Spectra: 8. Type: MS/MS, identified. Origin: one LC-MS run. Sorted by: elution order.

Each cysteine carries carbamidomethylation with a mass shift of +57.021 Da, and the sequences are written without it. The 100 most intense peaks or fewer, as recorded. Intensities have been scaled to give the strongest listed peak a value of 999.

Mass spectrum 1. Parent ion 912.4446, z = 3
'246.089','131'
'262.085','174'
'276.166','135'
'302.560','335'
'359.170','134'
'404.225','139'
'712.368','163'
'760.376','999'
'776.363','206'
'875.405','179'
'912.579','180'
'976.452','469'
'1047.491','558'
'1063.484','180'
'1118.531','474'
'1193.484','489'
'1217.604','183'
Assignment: NM(ox)ITGAAQM(ox)DGAILVVAATDGPMAQTR, 0.90
Modified residues: oxidation on M2 and oxidation on M9
Peak labels: [(760.376, "y7"), (1047.491, "y10"), (1193.484, "b12"), (1118.531, "y11"), (976.452, "y9"), (1217.604, "y12"), (875.405, "y8"), (262.085, "b2"), (404.225, "y3"), (276.166, "y2")]

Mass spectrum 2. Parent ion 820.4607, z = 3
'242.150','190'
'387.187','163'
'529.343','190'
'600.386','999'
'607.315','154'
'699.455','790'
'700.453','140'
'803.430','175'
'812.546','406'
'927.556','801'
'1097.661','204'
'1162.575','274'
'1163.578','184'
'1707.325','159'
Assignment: LQVEHPVTEEVTGLDLVALQLR, 0.90
Modified residues: none
Peak labels: [(600.386, "y5"), (927.556, "y8"), (699.455, "y6"), (812.546, "y7"), (1162.575, "b10"), (1097.661, "y10"), (242.150, "b2"), (529.343, "y4"), (1163.578, "b10 13C"), (803.430, "b7"), (387.187, "internal EVTG"), (607.315, "b5"), (700.453, "y6 13C")]

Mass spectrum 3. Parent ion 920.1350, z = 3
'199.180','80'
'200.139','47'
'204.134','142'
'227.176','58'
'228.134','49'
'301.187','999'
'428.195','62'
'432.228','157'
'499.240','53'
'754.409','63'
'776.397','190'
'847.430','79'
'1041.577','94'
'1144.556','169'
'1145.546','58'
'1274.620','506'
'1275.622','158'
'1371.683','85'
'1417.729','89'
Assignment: LLSSGPQAGFGEINLPAMQAGSSIMPGK, 0.90
Modified residues: none
Peak labels: [(301.187, "y3"), (1274.620, "y13"), (776.397, "y8"), (1144.556, "b12"), (1275.622, "y13 13C"), (432.228, "y4"), (204.134, "y2"), (1371.683, "b14"), (199.180, "a2"), (847.430, "y9"), (754.409, "b8"), (428.195, "internal PAMQ"), (227.176, "b2"), (228.134, "internal IN"), (200.139, "internal IN-CO")]

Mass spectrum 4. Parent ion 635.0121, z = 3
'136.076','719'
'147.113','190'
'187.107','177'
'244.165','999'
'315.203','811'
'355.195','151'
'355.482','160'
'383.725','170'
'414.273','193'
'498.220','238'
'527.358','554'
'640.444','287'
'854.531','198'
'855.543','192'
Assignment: FGYIDAPEGVDVILVAPK, 0.90
Modified residues: none
Peak labels: [(244.165, "y2"), (315.203, "y3"), (136.076, "imm. Y"), (527.358, "y5"), (640.444, "y6"), (498.220, "internal PEGVD"), (854.531, "y8"), (414.273, "y4"), (147.113, "y1")]

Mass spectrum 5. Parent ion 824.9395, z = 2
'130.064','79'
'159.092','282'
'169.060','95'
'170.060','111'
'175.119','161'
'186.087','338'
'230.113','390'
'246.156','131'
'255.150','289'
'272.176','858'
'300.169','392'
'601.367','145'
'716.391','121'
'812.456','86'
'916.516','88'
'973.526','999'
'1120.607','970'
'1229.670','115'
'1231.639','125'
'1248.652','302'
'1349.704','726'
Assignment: WLTQFGSLDELIAR, 0.99
Modified residues: none
Peak labels: [(973.526, "y9"), (1120.607, "y10"), (272.176, "a2"), (1349.704, "y12"), (300.169, "b2"), (230.113, "internal TQ"), (1248.652, "y11"), (159.092, "imm. W"), (175.119, "y1"), (601.367, "y5"), (246.156, "y2"), (1231.639, "y11-NH3"), (716.391, "y6"), (916.516, "y8"), (812.456, "y7-NH3")]

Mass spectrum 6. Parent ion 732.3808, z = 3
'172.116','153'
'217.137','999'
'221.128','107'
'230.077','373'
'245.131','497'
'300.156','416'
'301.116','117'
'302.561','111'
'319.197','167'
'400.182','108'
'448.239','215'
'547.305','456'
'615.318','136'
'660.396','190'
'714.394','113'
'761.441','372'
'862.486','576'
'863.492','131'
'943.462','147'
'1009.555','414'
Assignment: MLADLAVNDAATFTTLVETAK, 0.99
Modified residues: none
Peak labels: [(217.137, "a2"), (862.486, "y8"), (245.131, "b2"), (547.305, "y5"), (300.156, "internal LAD"), (1009.555, "y9"), (230.077, "internal ND"), (761.441, "y7"), (448.239, "y4"), (660.396, "y6"), (319.197, "y3"), (943.462, "b9"), (615.318, "b6"), (863.492, "y8 13C"), (301.116, "internal NDA"), (714.394, "b7"), (400.182, "internal AVND")]

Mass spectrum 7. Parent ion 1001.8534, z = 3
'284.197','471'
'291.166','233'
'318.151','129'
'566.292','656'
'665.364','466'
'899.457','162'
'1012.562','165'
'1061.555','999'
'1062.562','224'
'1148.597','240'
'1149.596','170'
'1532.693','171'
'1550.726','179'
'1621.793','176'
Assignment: ALVAGADAVMLGSLLAGTDESPGEIVFQSGK, 0.90
Modified residues: none
Peak labels: [(1061.555, "y10"), (566.292, "y5"), (284.197, "b3"), (665.364, "y6"), (1148.597, "y11"), (291.166, "y3"), (1062.562, "y10 13C"), (1550.726, "y15"), (1621.793, "y16"), (1532.693, "y15-H2O"), (1149.596, "y11 13C"), (1012.562, "b11"), (899.457, "b10")]

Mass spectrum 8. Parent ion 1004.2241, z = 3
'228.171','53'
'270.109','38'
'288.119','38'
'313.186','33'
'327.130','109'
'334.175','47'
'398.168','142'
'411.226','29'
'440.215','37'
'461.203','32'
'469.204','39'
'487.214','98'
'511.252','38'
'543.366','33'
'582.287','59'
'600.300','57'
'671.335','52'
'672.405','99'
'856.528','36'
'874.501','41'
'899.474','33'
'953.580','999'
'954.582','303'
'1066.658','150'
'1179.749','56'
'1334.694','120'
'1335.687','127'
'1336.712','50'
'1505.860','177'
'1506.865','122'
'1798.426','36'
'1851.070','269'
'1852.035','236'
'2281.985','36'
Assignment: ASEAGALAYVVKPFTPNDLLPAIEIALAR, 0.90
Modified residues: none
Peak labels: [(953.580, "y9"), (954.582, "y9 13C"), (1505.860, "y14"), (1066.658, "y10"), (398.168, "b5-H2O"), (1506.865, "y14 13C"), (327.130, "internal PND"), (672.405, "y6"), (487.214, "b6"), (582.287, "b7-H2O"), (600.300, "b7"), (1179.749, "y11"), (228.171, "internal VK"), (671.335, "b8"), (334.175, "internal AYV"), (469.204, "b6-H2O"), (288.119, "b3"), (270.109, "b3-H2O"), (440.215, "internal PNDL"), (856.528, "y8"), (313.186, "internal AGAL"), (543.366, "y5"), (411.226, "internal PAIE")]

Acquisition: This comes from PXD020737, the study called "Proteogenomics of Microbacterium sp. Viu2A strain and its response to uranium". Origin (species): Microbacterium sp. Shotgun proteomics of the bacterium Microbacterium sp. Viu2A exposed to 10 µM uranyl nitrate versus an unexposed control. Cells were sampled 30 min, 4 h and 24 h after exposure, and proteins were identified against a database derived from the strain's complete genome. Sample details: strain: Viu2A. The enzyme used for digestion was trypsin. The measurements were made on Q Exactive HF.